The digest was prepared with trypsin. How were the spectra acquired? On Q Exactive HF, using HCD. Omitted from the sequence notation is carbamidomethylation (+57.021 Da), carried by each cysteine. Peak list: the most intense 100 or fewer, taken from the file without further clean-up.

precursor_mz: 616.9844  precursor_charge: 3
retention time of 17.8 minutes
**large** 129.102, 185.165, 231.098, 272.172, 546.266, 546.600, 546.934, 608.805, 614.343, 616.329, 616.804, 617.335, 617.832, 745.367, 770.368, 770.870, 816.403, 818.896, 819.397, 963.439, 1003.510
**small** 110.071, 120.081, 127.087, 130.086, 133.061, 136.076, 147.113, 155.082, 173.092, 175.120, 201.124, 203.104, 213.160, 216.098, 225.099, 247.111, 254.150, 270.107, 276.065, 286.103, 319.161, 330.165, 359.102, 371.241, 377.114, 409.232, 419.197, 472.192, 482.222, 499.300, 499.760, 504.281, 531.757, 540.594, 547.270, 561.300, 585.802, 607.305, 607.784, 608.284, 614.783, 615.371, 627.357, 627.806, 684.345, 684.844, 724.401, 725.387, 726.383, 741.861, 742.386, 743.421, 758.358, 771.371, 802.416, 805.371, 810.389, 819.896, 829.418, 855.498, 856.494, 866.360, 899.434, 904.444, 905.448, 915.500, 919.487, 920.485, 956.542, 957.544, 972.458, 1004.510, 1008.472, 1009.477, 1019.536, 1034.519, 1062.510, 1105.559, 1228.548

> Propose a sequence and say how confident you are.
LVPGDIQRPDYADHPR
Certainty: 99%

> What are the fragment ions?
110.07 [immonium H] | 136.08 [immonium Y] | 175.12 [y1] | 185.17 [a2] | 213.16 [b2] | 254.15 [internal VPG] | 270.11 [internal PGD] | 272.17 [y2] | 409.23 [y3] | 546.27 [y14³⁺] | 546.60 [y14³⁺ iso1] | 546.93 [y14³⁺ iso2] | 547.27 [y14³⁺ iso3] | 627.81 [y10²⁺] | 684.35 [y11²⁺] | 684.84 [y11²⁺ iso1] | 741.86 [y12²⁺] | 758.36 [y6] | 770.37 [y13²⁺] | 770.87 [y13²⁺ iso1] | 771.37 [y13²⁺ iso2] | 810.39 [y14-NH3²⁺] | 818.90 [y14²⁺] | 819.40 [y14²⁺ iso1] | 819.90 [y14²⁺ iso2]
Probably co-isolated: KADCTLLIGDK, charge 2, m/z 617.33; its peaks: 147.11 [y1] | 319.16 [y3] | 802.42 [b7] | 915.50 [b8] | 919.49 [y8] | 1034.52 [y9] | 1105.56 [y10]